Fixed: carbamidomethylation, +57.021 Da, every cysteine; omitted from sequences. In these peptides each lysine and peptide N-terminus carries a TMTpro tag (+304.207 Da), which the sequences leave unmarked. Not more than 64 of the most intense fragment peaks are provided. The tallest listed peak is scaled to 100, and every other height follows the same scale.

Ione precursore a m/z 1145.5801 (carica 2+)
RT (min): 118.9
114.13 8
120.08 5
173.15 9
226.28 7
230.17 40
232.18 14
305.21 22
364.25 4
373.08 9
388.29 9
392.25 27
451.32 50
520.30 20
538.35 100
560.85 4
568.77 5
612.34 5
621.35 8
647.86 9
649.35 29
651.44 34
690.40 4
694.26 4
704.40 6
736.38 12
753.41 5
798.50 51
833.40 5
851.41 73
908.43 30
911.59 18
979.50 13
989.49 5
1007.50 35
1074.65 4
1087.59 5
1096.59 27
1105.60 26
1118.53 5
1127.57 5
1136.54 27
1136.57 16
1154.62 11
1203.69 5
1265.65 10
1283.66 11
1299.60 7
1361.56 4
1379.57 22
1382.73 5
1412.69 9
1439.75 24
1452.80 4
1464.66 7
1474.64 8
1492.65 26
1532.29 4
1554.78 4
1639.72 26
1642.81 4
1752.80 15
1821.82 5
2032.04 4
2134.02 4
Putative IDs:
- SQESDGVEY(ph)IFISK [99%]
PTMs: phosphorylation on Y9 | Chemical formula: C87[13C]14H159N18[15N]4O35P | Calculated mass: 2289.1427 Da | Precursor error: +1.3 ppm | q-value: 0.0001 | Protein match: MAGUK p55 subfamily member 7 (MPP7, Q5T2T1) | Measured neutral mass: 2289.146 Da | Stretches of unproven order: none
Matched peaks: 451.32 -> y1 | 538.35 -> y2 | 651.44 -> y3 | 798.50 -> y4 | 911.59 -> y5 | 1154.62 -> y6 | 1283.66 -> y7 | 1382.73 -> y8 | 1439.75 -> y9 | 1554.78 -> y10 | 392.25 -> b1 | 520.30 -> b2 | 649.35 -> b3 | 736.38 -> b4 | 851.41 -> b5 | 908.43 -> b6 | 1007.50 -> b7 | 1136.54 -> b8 | 1379.57 -> b9 | 1492.65 -> b10 | 1639.72 -> b11 | 1752.80 -> b12 | 1265.65 -> y7-18 | 833.40 -> b5-18 | 989.49 -> b7-18 | 1118.53 -> b8-18 | 1361.56 -> b9-18 | 1474.64 -> b10-18 | 1821.82 -> b13-18 | 364.25 -> a1 | 621.35 -> a3 | 979.50 -> a7 | 1464.66 -> a10 | 1096.59 -> p-98^2+ | 1136.57 -> p-18^2+ | 373.08 -> int EY(ph) | 120.08 -> imm. F | 305.21 -> intact tag

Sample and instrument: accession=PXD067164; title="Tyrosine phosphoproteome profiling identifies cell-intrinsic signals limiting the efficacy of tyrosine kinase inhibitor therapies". Taxonomy: Homo sapiens. The sample: material: cultured cancer cells; medium: RPMI-1640 with 10% FBS; extract: phosphotyrosine peptide immunoprecipitation then Fe-NTA enrichment. Digestion was done with trypsin. How were the spectra acquired? On Orbitrap Exploris 480, using HCD.